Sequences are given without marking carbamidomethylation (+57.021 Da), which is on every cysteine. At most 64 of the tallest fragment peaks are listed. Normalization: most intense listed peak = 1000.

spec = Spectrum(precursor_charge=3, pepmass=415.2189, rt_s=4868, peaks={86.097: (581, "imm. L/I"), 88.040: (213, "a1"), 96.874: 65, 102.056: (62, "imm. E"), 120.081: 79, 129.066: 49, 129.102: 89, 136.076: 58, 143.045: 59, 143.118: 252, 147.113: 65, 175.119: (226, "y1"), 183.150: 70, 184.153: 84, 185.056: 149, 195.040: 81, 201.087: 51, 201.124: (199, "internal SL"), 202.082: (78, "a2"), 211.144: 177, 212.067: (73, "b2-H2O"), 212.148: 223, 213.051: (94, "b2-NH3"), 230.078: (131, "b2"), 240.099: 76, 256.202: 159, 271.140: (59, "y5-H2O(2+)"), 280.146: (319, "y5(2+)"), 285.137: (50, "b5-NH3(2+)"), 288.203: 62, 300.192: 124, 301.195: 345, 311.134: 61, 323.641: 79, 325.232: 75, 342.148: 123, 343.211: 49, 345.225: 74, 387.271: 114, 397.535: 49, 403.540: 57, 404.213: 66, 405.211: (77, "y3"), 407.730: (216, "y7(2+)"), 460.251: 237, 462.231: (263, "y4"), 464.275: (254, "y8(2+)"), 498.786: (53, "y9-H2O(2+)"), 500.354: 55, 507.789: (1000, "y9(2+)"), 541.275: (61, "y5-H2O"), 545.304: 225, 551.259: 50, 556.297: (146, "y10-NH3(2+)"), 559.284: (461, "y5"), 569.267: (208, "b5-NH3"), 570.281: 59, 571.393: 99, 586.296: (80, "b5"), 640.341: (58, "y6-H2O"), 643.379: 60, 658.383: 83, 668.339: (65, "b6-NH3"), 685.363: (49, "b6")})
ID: DNSLRVPGTER
ID confidence: 0.99
Elemental formula: C50H86N18O19; Monoisotopic mass: 1242.6317 Da; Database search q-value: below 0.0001; Observed mass: 1242.635 Da; Stretches of unproven order: D1-N2, T9-E10

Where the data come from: The sample: organism: Synechococcus; treatment: cyanophage infection. The protease here was trypsin. Instrument = Q Exactive; fragmentation = HCD.